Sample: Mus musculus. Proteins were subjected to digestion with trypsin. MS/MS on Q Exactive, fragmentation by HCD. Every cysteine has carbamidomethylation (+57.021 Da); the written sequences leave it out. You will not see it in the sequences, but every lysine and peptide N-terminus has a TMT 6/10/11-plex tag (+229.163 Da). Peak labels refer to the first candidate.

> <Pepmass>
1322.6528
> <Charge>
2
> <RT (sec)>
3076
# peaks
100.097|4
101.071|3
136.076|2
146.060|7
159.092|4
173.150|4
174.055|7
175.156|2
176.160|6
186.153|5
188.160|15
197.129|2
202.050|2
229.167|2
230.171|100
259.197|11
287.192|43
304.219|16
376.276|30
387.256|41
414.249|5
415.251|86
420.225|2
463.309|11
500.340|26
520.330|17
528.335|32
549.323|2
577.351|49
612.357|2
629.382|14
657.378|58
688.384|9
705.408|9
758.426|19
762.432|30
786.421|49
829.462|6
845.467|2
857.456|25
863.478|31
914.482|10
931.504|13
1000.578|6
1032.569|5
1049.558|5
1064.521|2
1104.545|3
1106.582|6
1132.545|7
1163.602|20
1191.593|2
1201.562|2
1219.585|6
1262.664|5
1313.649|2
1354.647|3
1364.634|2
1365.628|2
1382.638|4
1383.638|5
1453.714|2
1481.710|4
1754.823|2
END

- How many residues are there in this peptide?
  21 residues in total.

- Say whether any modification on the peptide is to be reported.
  Yes. What should be reported: dioxidation on W8.

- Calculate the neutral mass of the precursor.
  A neutral mass of 2643.291 Da follows from (m/z − 1.00728) × 2.

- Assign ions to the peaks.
  376.28  y(1) +K
463.31  y(2) +S
520.33  y(3) +G
577.35  y(4) +G
705.41  y(5) +Q
762.43  y(6) +G
863.48  y(7) +T
1049.56  y(8) +W
1106.58  y(9) +G
1163.60  y(10) +G
1262.66  y(11) +V
287.19  b(1) +G
415.25  b(2) +Q
528.34  b(3) +I
657.38  b(4) +E
786.42  b(5) +E
857.46  b(6) +A
914.48  b(7) +G
1132.55  b(8) +W(+31.99)
1219.59  b(9) +S
1382.64  b(10) +Y
1481.71  b(11) +V
688.38  y(5)-NH3
845.47  y(7)-H2O
1201.56  b(9)-H2O
1364.63  b(10)-H2O
1365.63  b(10)-NH3
259.20  a(1)
387.26  a(2)
500.34  a(3)
629.38  a(4)
758.43  a(5)
829.46  a(6)
1191.59  a(9)
1354.65  a(10)
1453.71  a(11)
1313.65  p-H2O++
101.07  Q immonium
136.08  Y immonium
159.09  W immonium
230.17  tag ion
1383.64  b(10) 13C

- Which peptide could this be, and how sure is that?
  GQIEEAGW(+31.99)SYVGGWTGQGGSK, 90%

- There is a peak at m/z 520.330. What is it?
  m/z: 520.330 | Ion: y(3) | Description: the last 3 residues (GSK), charge 1+